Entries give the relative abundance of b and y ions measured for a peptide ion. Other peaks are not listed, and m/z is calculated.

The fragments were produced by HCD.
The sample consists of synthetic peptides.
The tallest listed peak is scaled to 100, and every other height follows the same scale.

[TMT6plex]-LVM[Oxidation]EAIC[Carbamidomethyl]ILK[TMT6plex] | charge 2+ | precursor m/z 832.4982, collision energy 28
343.254 100 b1
376.276 100 y1
442.323 50 b2
762.474 50 y4

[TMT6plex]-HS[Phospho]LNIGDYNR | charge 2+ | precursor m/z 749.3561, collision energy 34
175.119 33 y1
289.162 5 y2
367.229 40 b1
452.225 100 y3
523.747 2 b7(2+)
534.227 1 b2
567.252 3 y4
624.274 12 y5
737.358 7 y6
761.354 3 b4
851.401 9 y7
874.439 1 b5
964.485 17 y8
1046.487 3 b7

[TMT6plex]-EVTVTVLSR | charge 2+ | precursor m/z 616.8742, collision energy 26
175.119 100 y1
262.151 6 y2
359.213 95 b1
375.235 11 y3
458.281 49 b2
559.329 21 b3
575.351 18 y5
658.397 43 b4
674.420 21 y6
759.445 47 b5
775.467 63 y7
858.513 87 b6
874.536 98 y8
971.597 68 b7
1058.630 57 b8

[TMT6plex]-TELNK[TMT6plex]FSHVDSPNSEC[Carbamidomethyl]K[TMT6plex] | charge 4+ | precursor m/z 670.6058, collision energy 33
268.657 13 y2(2+)
331.218 2 b1
333.178 2 y3(2+)
376.276 44 y1
376.694 4 y4(2+)
433.716 1 y5(2+)
460.260 5 b2
472.606 46 b8(3+)
482.242 57 y6(2+)
505.629 21 b9(3+)
522.826 16 b5(2+)
525.758 11 y7(2+)
536.306 93 y2
543.972 100 b10(3+)
572.982 59 b11(3+)
596.361 24 b6(2+)
605.333 16 b12(3+)
639.877 59 b7(2+)
643.347 37 b13(3+)
665.012 1 y13(3+)
665.349 31 y3
672.358 16 b14(3+)
687.387 2 b4
701.335 2 y10(2+)
708.406 51 b8(2+)
715.372 10 b15(3+)
752.381 37 y4
757.940 14 b9(2+)
768.716 2 b16(3+)
815.454 46 b10(2+)
858.970 29 b11(2+)
866.424 16 y5
963.477 16 y6
964.518 13 b13(2+)
1050.509 7 y7
1072.555 1 b15(2+)
1165.536 7 y8

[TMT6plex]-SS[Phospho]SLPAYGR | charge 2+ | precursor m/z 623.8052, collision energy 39
175.119 76 y1
232.140 24 y2
317.202 39 b1
395.204 15 y3
484.201 10 b2
563.294 100 y5
571.233 7 b3
676.378 18 y6
684.317 28 b4
763.410 48 y7
781.369 2 b5
852.407 8 b6

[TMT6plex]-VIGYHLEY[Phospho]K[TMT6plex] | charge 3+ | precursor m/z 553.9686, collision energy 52
329.239 76 b1
376.276 19 y1
442.323 37 b2
499.344 100 b3
619.305 8 y2
662.407 26 b4
748.348 3 y3
799.466 2 b5
861.432 2 y4

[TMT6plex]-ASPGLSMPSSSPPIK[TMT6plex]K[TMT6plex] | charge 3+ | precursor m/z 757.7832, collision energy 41
301.207 75 b1
367.270 5 y2(2+)
376.276 74 y1
388.239 88 b2
423.812 3 y3(2+)
472.339 26 y4(2+)
520.865 69 y5(2+)
542.314 66 b4
564.381 10 y6(2+)
607.897 4 y7(2+)
651.413 3 y8(2+)
655.398 63 b5
699.940 12 y9(2+)
733.534 32 y2
742.430 100 b6
873.470 46 b7
943.670 46 y4
1040.723 50 y5
1127.755 7 y6
1144.587 4 b10
1214.787 3 y7
1231.619 5 b11
1301.819 5 y8
1398.872 12 y9

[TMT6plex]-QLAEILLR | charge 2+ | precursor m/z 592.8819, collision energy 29
175.119 100 y1
288.203 3 y2
358.229 45 b1
401.287 4 y3
471.313 24 b2
514.371 46 y4
542.350 17 b3
643.414 11 y5
671.393 72 b4
714.451 30 y6
784.477 74 b5
827.535 49 y7
897.561 83 b6
1010.645 51 b7

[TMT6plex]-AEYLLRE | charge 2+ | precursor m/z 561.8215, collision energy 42
148.060 5 y1
301.207 17 b1
304.162 9 y2
417.246 6 y3
430.250 59 b2
488.295 7 b6(2+)
530.330 5 y4
593.313 100 b3
693.393 21 y5
706.397 66 b4
819.481 14 b5
822.436 9 y6